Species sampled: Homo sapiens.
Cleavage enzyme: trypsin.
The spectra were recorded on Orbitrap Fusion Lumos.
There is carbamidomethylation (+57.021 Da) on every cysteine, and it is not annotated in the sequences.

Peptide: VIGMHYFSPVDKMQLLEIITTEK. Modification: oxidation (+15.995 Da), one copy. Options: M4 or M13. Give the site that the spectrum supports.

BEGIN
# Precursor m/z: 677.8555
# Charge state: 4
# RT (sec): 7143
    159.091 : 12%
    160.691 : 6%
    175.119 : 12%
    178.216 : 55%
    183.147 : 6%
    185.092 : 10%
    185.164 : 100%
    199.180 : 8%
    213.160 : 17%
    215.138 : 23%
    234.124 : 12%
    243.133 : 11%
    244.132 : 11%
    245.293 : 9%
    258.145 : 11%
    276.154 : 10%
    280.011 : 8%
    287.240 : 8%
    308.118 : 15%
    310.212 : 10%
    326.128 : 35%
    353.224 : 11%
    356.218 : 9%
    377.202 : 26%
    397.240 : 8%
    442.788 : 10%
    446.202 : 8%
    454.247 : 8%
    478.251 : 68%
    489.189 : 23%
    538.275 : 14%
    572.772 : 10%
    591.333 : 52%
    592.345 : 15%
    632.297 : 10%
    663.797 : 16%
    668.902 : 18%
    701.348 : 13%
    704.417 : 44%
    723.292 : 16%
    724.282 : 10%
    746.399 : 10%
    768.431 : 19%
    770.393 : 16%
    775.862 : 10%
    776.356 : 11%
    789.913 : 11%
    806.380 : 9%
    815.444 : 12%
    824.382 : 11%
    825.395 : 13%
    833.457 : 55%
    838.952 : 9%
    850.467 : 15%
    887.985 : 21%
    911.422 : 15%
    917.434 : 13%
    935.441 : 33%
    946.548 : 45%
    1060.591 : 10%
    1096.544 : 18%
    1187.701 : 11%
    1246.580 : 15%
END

b5+ at 538.275, b8+ at 935.441 and b11+ at 1246.580: consistent with M13, not with M4. So it is M13: VIGMHYFSPVDKM(+15.99)QLLEIITTEK.

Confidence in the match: high
Interpreted peaks: 185.092 SP internal; 185.164 a2+; 213.160 b2+; 215.138 IT internal; 243.133 LE internal; 258.145 y2-H2O+; 276.154 y2+; 326.128 GMH internal; 356.218 LLE internal; 377.202 y3+; 478.251 y4+; 489.189 GMHY internal; 538.275 b5+; 591.333 y5+; 701.348 b6+; 704.417 y6+; 815.444 y7-H2O+; 825.395 b14++; 833.457 y7+; 838.952 y14++; 917.434 b8-H2O+; 935.441 b8+; 946.548 y8+; 1187.701 y10+; 1246.580 b11+